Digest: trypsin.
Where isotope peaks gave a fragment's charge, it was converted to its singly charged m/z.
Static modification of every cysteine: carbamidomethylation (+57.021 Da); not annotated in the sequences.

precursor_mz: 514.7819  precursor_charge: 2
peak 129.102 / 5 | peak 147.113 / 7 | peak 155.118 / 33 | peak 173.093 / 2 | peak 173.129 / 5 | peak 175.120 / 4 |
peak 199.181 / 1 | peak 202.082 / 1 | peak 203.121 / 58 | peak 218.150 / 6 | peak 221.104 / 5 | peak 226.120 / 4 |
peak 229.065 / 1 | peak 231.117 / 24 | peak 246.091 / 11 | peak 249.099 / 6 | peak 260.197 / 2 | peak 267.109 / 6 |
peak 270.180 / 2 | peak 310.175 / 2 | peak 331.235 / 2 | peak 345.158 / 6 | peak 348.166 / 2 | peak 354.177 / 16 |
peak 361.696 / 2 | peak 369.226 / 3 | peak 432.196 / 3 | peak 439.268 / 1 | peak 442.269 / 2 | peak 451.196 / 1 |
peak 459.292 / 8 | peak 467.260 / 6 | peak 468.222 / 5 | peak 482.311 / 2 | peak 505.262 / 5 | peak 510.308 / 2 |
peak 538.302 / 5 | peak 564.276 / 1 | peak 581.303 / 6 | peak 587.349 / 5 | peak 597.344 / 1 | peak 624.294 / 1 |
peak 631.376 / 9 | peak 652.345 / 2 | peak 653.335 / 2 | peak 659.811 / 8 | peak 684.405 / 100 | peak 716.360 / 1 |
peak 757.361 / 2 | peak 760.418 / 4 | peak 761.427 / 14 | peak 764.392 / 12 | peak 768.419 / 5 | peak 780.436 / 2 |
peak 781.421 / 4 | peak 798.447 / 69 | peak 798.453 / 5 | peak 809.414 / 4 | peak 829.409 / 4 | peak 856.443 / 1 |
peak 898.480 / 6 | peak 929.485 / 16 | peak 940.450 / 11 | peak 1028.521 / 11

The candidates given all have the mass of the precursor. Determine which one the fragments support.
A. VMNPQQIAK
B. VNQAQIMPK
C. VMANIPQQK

Final answer: A, VMNPQQIAK. The counts of b and y ions that match are 10 for A, 2 for B and 4 for C.

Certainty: very strong, 99%
Peak identities: 147.113 is y1, 218.150 is y2, 331.235 is y3, 459.292 is y4, 587.349 is y5, 684.405 is y6, 798.447 is y7, 929.485 is y8, 231.117 is b2, 345.158 is b3, 129.102 is y1-H2O, 442.269 is y4-NH3, 781.421 is y7-NH3, 203.121 is a2, 226.120 is internal PQ, 246.091 is internal MN, 354.177 is internal PQQ, 467.260 is internal PQQI, 468.222 is internal NPQQ, 538.302 is internal PQQIA